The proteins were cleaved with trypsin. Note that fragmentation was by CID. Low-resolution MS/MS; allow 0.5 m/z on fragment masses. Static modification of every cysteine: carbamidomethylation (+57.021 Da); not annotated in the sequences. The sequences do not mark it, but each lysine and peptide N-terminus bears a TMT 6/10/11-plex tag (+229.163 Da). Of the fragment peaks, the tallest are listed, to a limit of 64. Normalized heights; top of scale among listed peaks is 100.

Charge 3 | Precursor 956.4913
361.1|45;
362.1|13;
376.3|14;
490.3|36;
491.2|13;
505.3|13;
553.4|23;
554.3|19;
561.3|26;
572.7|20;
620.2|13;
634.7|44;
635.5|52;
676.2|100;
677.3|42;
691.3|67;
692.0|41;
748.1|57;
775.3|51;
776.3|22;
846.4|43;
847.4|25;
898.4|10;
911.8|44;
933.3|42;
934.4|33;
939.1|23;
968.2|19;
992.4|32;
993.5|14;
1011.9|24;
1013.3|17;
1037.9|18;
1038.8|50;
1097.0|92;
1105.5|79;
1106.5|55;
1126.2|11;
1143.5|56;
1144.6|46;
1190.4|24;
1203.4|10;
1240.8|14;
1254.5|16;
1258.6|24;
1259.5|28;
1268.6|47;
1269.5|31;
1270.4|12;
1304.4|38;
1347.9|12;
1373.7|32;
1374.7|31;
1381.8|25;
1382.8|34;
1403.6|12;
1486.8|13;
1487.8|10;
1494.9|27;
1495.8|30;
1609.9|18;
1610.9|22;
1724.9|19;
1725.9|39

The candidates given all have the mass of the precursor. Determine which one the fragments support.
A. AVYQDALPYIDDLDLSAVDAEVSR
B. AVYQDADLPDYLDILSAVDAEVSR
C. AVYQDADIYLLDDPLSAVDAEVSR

Candidate C, AVYQDADIYLLDDPLSAVDAEVSR. Per candidate, the matched b and y ions number 9 for A, 11 for B and 20 for C.

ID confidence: confident
Peak annotations:
y3	361.1
y3 13C	362.1
y4	490.3
y4 13C	491.2
b8²⁺	553.4
y5	561.3
y11²⁺	572.7
y6	676.2
y6 13C	677.3
b4	691.3
y7	775.3
y7 13C	776.3
y8	846.4
y8 13C	847.4
b14²⁺	911.8
y9	933.3
b15²⁺	968.2
b7	992.4
b7 13C	993.5
b16²⁺	1011.9
b17-H2O²⁺	1037.9
b18²⁺	1097.0
b8	1105.5
b8 13C	1106.5
y11	1143.5
y11 13C	1144.6
b21²⁺	1254.5
y12	1258.6
b9	1268.6
b9 13C	1269.5
y13	1373.7
y13 13C	1374.7
b11	1494.9
b11 13C	1495.8
b12	1609.9
b12 13C	1610.9
b13	1724.9